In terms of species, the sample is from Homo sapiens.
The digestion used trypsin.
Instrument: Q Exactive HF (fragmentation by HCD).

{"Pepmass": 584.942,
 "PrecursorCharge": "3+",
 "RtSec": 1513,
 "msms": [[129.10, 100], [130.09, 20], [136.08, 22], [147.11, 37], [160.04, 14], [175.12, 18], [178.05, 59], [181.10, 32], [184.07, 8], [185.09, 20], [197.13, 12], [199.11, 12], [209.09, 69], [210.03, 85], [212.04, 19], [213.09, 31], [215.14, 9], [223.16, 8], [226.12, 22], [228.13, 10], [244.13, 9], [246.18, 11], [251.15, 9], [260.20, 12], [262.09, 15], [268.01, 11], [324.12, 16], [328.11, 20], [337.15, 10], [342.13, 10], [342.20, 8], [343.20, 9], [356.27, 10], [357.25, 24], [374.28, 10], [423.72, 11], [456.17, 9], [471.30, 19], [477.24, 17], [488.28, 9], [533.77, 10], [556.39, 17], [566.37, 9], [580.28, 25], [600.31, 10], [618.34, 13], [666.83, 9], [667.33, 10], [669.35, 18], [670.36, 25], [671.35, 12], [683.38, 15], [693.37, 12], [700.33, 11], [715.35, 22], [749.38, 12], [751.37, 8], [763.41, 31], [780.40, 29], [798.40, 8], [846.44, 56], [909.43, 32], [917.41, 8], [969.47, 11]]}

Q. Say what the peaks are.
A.
y1 +K	147.11
y2 +V	246.18
y3 +K	374.28
y5 +ED	618.34
y6 +M	749.38
y7 +P	846.44
y7++	423.72
y11++	666.83
y12++ +P	715.35
y12+++	477.24
b2 +[Gln->pyro-Glu]-QP	209.09
b3 +D	324.12
y1-H2O	129.10
y1-NH3	130.09
y3-NH3	357.25
y10-H2O++	600.31
a2	181.10
int DPD	328.11
int PDE	342.13
int PDEN	456.17
y11++ iso1	667.33

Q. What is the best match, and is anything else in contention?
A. [Gln->pyro-Glu]-QPDPDENKPMEDKVK (confidence 99%)
Probably mixed in: TC[Carbamidomethyl]ESLGAGGYR/2 at m/z 585.76, with y1 175.12, b2 262.09, y6 580.28, y7 693.37, y8 780.40, y9 909.43